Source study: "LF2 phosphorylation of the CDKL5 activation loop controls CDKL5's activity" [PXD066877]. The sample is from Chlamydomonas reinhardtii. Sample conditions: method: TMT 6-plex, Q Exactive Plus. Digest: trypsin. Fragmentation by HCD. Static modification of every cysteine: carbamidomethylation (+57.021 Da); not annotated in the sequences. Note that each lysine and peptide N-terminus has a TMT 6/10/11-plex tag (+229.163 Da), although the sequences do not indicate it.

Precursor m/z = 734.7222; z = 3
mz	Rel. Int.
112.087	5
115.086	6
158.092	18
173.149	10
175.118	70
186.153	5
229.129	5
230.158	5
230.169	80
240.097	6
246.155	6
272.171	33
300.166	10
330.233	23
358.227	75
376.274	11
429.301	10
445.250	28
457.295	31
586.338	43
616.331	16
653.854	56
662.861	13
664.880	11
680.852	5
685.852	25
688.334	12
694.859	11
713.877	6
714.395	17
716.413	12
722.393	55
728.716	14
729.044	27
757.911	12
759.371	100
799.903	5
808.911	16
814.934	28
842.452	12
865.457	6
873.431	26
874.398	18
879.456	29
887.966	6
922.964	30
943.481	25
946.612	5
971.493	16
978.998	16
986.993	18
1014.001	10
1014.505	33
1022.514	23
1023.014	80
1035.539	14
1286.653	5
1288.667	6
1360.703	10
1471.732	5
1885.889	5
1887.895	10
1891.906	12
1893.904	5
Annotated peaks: 112.087 [imm(R-NH3)], 158.092 [y1-NH3], 175.118 [y1], 229.129 [y2-NH3], 230.169 [cleaved tag], 246.155 [y2], 300.166 [y3-NH3], 330.233 [a1], 358.227 [b1], 429.301 [a2], 445.250 [y4], 457.295 [b2], 586.338 [b3], 616.331 [y9++], 664.880 [b7++], 680.852 [y10++], 688.334 [y6], 713.877 [b8-NH3++], 714.395 [b4], 722.393 [b8++], 728.716 [p-H2O+++], 729.044 [p-NH3+++], 757.911 [b9++], 759.371 [y7], 799.903 [y12-H2O++], 808.911 [y12++], 814.934 [b10++], 842.452 [b5], 873.431 [y13++], 874.398 [y8], 879.456 [b11++], 922.964 [y14++], 943.481 [b12++], 971.493 [b6], 978.998 [b13++], 1360.703 [y10], 1471.732 [y11-NH3]
First choice: QVEQQEKDANEQAAR [high]
Modifications: only the fixed ones
Formula: C85[13C]8H154N26[15N]2O33
Bonds covered: 14 of 14
Protein match: Uncharacterized protein (CHLRE_09g392282v5, A0A2K3DE97)
Location: 2773-2787
Protein's organism: Chlamydomonas reinhardtii
Neutral mass: 2201.145 Da
Residues the ladder does not order: none